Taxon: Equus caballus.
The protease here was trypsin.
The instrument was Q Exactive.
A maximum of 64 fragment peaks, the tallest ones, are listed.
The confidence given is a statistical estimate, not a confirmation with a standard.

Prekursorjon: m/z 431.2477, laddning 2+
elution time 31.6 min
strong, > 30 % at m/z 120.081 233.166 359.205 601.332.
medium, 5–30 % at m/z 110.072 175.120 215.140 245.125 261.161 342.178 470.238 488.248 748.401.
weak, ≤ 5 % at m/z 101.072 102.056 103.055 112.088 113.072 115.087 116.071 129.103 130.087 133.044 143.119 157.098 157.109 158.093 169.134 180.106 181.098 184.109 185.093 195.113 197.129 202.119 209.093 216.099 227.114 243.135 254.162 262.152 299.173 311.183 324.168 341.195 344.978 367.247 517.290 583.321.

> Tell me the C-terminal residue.
R, arginine.

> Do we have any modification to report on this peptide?
Modifications to report: none.

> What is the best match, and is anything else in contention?
LFLEPSR
Conf.: confident, 99%
Could also be: none in contention

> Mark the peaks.
102.056 imm(E) | 112.088 imm(R-NH3) | 120.081 imm(F) | 157.098 internal-PS-CO | 157.109 y1-H2O | 158.093 y1-NH3 | 175.120 y1 | 185.093 internal-PS | 215.140 internal-LE-CO | 233.166 a2 | 243.135 internal-LE | 245.125 y2-NH3 | 261.161 b2 | 262.152 y2 | 341.195 y3-H2O | 342.178 y3-NH3 | 359.205 y3 | 470.238 y4-H2O | 488.248 y4 | 583.321 y5-H2O | 601.332 y5 | 748.401 y6

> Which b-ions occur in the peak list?
b2.

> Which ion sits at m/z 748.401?
m/z 748.401: y6, the last 6 residues (FLEPSR), charge 1+.

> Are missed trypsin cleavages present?
There are none.

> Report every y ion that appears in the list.
y1, y2, y3, y4, y5 and y6.